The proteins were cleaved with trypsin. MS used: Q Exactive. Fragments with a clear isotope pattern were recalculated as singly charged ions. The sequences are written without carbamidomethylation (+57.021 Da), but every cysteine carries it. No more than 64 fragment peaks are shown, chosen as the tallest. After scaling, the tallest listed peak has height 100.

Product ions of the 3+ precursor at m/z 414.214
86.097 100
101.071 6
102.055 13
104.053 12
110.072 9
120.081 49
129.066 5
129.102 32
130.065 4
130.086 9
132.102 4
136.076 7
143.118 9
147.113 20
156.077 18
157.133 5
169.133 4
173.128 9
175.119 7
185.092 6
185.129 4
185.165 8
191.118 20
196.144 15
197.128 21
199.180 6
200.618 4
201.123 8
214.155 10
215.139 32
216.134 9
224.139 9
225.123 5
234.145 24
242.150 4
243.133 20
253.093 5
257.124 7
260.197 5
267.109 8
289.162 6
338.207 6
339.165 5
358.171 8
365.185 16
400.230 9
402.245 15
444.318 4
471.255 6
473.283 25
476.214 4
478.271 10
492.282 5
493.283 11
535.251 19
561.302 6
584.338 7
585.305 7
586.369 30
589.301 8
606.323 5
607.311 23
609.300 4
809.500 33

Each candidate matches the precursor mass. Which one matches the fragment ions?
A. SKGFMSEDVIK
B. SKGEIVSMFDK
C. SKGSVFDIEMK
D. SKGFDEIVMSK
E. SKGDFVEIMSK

E fits best. Matched b and y ions: 3 for A, 2 for B, 3 for C, 5 for D and 7 for E.

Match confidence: very strong, 99%
Peaks accounted for: 147.11 y_1 | 234.15 y_2 | 365.19 y_3 | 478.27 y_4 | 607.31 y_5 | 216.13 b_2 | 535.25 b_5 | 129.10 y_1-H2O | 130.09 y_1-NH3 | 589.30 y_5-H2O | 86.10 imm L/I | 102.06 imm E | 104.05 imm M | 120.08 imm F